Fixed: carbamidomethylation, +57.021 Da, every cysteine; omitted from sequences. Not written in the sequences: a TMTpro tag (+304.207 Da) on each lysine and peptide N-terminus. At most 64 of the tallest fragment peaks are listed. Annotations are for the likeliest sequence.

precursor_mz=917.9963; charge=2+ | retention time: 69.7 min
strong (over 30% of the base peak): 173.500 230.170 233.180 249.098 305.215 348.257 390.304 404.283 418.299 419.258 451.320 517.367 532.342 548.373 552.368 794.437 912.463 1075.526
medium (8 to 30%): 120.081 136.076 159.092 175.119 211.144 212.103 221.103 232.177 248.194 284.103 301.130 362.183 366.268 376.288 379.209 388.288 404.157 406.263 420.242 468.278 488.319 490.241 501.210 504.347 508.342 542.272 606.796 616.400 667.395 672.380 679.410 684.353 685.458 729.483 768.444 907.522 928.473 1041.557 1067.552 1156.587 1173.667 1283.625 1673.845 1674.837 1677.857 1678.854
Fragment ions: imm. F (120.081); intact tag (305.215); b1 (419.258); y1 (451.320); a2 (504.347); b2 (532.342); y2 (552.368); y3 (667.395); b3 (679.410); y4 (768.444); b4 (794.437); b5 (907.522); y5 (928.473); y6 (1041.557); b6 (1067.552); y7 (1156.587); b8 (1283.625)
Candidate: NIFDLCTDTK
P(correct): 99%
Could also be: nothing close
PTMs: only the fixed ones
Molecular formula: C68[13C]14H133N15[15N]4O25S
Intensity explained: 32%
Bonds covered: 9 of 9
Neutral mass: 1833.978 Da
Stretches of unproven order: none

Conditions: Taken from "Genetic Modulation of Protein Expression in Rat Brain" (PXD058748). The sample originates from Rattus norvegicus. Experimental condition: material: whole brain. Enzyme used for proteolysis: trypsin. Instrument: Orbitrap Fusion (fragmentation by HCD).